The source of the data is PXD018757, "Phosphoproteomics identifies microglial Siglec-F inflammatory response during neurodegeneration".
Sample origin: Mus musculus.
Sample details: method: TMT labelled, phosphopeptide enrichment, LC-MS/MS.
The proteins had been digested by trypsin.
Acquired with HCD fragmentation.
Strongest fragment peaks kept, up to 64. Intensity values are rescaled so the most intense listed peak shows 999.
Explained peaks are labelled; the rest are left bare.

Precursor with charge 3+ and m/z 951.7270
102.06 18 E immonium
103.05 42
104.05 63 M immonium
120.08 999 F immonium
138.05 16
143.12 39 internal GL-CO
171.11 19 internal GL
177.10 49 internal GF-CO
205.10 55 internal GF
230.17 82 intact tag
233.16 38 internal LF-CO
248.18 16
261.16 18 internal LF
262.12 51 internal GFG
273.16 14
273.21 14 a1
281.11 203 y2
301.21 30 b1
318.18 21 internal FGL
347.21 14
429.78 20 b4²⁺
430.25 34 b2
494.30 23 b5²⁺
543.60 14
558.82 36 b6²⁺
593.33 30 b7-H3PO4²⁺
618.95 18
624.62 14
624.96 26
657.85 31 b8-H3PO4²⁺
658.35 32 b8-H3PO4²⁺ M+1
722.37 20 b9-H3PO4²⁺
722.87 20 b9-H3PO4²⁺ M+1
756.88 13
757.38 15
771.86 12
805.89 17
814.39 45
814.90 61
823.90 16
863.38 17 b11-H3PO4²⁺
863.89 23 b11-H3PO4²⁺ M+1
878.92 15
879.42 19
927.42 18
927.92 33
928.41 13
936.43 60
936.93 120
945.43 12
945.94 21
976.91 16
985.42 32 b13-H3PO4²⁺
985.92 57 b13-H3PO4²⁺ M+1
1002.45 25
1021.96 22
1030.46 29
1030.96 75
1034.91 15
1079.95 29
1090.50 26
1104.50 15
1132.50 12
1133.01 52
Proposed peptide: [TMT6plex]-AEAK[TMT6plex]EES[Phospho]EES[Phospho]DEDMGFGLFD
P(correct): 99%
Elemental formula: C109[13C]8H177N23[15N]2O51P2S
Theoretical neutral mass: 2852.1430 Da
Cleavages seen: 6 of 19
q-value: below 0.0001
Source protein: Large ribosomal subunit protein uL10 (Rplp0, P14869)
Neutral mass: 2852.159 Da
Order taken from the database: A3-K4, S7-L18, F19-D20